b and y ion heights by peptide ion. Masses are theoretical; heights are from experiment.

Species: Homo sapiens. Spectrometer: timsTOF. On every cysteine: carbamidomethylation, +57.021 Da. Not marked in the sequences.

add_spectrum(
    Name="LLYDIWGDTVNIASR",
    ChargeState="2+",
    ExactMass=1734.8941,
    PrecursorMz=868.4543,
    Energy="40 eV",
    ions=[(227.175, 14, "b2"), (262.151, 45, "y2"), (333.188, 40, "y3"), (390.239, 25, "b3"), (446.272, 43, "y4"), (505.266, 92, "b4"), (560.315, 32, "y5"), (618.350, 100, "b5"), (659.383, 21, "y6"), (760.431, 42, "y7"), (804.429, 53, "b6"), (861.451, 39, "b7"), (875.458, 57, "y8"), (932.480, 53, "y9"), (976.477, 34, "b8"), (1077.525, 30, "b9"), (1118.559, 46, "y10"), (1231.643, 15, "y11"), (1290.636, 17, "b11"), (1346.670, 16, "y12"), (1403.721, 15, "b12"), (1509.733, 19, "y13"), (1561.790, 32, "b14")]
)

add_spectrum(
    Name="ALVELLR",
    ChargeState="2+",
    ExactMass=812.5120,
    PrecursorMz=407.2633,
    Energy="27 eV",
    ions=[(284.197, 9, "b3"), (288.203, 5, "y2"), (401.287, 13, "y3"), (413.239, 19, "b4"), (530.330, 30, "y4"), (629.398, 100, "y5"), (742.482, 7, "y6")]
)

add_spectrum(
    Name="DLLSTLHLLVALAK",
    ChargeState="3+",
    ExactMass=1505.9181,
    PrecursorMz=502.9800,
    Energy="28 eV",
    ions=[(229.118, 16, "b2"), (331.234, 10, "y3"), (342.202, 23, "b3"), (402.271, 18, "y4"), (432.787, 10, "y8 2+"), (489.329, 31, "y9 2+"), (501.340, 17, "y5"), (539.853, 15, "y10 2+"), (583.369, 26, "y11 2+"), (614.424, 24, "y6"), (639.911, 100, "y12 2+"), (727.508, 33, "y7"), (780.425, 10, "b7"), (864.567, 41, "y8"), (977.651, 7, "y9")]
)

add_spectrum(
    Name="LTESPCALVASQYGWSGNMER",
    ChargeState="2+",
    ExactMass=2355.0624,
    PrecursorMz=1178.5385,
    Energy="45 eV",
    ions=[(606.266, 27, "y5"), (693.298, 56, "y6"), (936.399, 58, "y8"), (971.487, 100, "b9"), (1042.524, 35, "b10"), (1314.553, 26, "y11"), (1420.678, 18, "b13"), (1484.659, 24, "y13")]
)

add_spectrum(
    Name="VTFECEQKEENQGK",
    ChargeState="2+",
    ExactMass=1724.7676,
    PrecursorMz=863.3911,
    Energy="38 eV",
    ions=[(348.192, 64, "b3"), (446.236, 100, "y4"), (704.321, 42, "y6"), (960.474, 47, "y8"), (1089.517, 55, "y9"), (1151.504, 42, "b9")]
)

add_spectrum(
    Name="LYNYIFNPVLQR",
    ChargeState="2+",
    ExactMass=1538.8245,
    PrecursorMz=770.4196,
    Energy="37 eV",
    ions=[(277.155, 94, "b2"), (303.178, 29, "y2"), (391.198, 89, "b3"), (416.262, 52, "y3"), (554.261, 59, "b4"), (612.383, 48, "y5"), (667.345, 77, "b5"), (726.426, 88, "y6"), (814.413, 29, "b6"), (873.494, 100, "y7"), (928.456, 35, "b7"), (986.578, 54, "y8"), (1124.578, 23, "b9"), (1149.641, 27, "y9"), (1263.684, 34, "y10")]
)

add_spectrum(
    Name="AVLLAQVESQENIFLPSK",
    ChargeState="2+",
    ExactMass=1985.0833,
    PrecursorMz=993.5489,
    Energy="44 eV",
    ions=[(284.197, 51, "b3"), (331.198, 83, "y3"), (397.281, 41, "b4"), (444.282, 100, "y4"), (468.318, 91, "b5"), (591.350, 90, "y5"), (596.377, 25, "b6"), (695.445, 72, "b7"), (818.477, 50, "y7"), (824.488, 67, "b8"), (947.520, 49, "y8"), (1039.578, 64, "b10"), (1075.578, 49, "y9"), (1162.610, 75, "y10"), (1291.653, 71, "y11"), (1390.721, 56, "y12"), (1518.780, 24, "y13"), (1655.900, 34, "b15")]
)

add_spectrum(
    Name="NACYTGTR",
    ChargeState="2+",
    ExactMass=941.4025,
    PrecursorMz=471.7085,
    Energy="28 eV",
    ions=[(333.188, 77, "y3"), (346.118, 49, "b3"), (434.236, 62, "y4"), (597.299, 70, "y5"), (610.229, 50, "b5"), (667.250, 17, "b6"), (757.330, 100, "y6"), (828.367, 47, "y7")]
)

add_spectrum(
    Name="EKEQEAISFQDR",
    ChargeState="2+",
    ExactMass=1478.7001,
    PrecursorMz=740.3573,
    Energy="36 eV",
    ions=[(515.246, 48, "b4"), (644.289, 78, "b5"), (652.305, 100, "y5"), (715.326, 81, "b6"), (765.389, 30, "y6"), (828.410, 25, "b7"), (836.426, 45, "y7"), (965.469, 26, "y8"), (1093.527, 44, "y9"), (1222.570, 50, "y10")]
)

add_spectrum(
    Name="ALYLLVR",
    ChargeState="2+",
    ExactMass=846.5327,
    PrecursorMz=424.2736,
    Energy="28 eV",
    ions=[(274.187, 45, "y2"), (387.271, 100, "y3"), (500.355, 95, "y4"), (663.419, 65, "y5"), (776.503, 28, "y6")]
)

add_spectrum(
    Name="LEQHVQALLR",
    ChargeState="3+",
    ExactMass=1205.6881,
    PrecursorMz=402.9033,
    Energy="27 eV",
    ions=[(288.203, 26, "y2"), (401.287, 10, "y3"), (418.759, 52, "y7 2+"), (472.324, 37, "y4"), (508.251, 17, "b4"), (547.309, 31, "y9 2+"), (600.383, 100, "y5"), (607.320, 18, "b5"), (699.451, 16, "y6"), (806.416, 32, "b7"), (836.510, 12, "y7")]
)